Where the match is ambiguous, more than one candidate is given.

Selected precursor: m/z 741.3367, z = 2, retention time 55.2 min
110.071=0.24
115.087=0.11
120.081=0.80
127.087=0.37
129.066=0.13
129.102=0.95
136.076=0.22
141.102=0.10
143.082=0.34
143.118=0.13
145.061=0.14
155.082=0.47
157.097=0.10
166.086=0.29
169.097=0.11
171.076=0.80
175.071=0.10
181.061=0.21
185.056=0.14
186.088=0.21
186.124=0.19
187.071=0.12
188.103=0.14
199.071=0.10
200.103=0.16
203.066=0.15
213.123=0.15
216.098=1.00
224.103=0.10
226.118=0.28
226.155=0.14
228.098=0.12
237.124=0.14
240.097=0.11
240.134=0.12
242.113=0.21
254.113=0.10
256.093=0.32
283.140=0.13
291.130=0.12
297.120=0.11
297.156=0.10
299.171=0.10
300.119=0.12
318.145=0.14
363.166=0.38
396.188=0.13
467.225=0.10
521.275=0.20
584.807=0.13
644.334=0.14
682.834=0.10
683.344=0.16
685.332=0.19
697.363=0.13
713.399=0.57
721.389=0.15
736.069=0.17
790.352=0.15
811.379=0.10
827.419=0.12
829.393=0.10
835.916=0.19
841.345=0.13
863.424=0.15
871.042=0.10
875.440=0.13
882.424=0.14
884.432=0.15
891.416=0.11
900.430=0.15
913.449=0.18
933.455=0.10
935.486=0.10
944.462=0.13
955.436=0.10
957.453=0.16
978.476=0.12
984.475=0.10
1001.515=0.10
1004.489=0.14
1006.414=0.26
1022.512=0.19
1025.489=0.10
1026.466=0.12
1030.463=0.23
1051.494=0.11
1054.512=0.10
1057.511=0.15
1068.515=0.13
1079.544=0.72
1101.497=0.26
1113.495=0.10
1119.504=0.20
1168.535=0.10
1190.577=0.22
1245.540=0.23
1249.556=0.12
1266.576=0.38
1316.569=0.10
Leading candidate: SQFLSEHAGSSNAF
Probability: 0.99
Modified residues: none | Molecular formula: C64H92N18O23 | Calculated monoisotopic mass: 1480.6583 Da | Mass error: +0.4 ppm | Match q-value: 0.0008 | Protein match: Insulin-degrading enzyme (IDE, P14735) | Organism: Homo sapiens | Precursor neutral mass: 1480.659 Da | Residues whose order the peaks leave open: S1-Q2, S5-E6, S10-N12
Interpreted peaks: {"y1": 166.086, "y2": 237.124, "y8": 790.352, "y10": 1006.414, "y11": 1119.504, "y12": 1266.576, "b2": 216.098, "b3": 363.166, "b7": 829.393, "b8": 900.430, "b9": 957.453, "b12": 1245.540, "b13": 1316.569, "y11-H2O": 1101.497, "y12-NH3": 1249.556, "b2-NH3": 199.071, "b7-H2O": 811.379, "b8-H2O": 882.424, "b10-H2O": 1026.466, "b11-H2O": 1113.495, "a2": 188.103, "int LSEH": 467.225, "imm(H)": 110.071, "imm(F)": 120.081}

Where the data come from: The sample derives from Homo sapiens. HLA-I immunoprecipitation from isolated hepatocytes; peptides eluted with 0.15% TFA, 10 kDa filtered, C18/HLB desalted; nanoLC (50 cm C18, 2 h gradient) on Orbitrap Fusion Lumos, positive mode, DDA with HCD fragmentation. Experimental condition: extract: HLA-I bound peptides (immunoprecipitation). Was there a digestion step? No, the peptides were measured without protease treatment. Spectra from Orbitrap Fusion Lumos, fragmentation method HCD.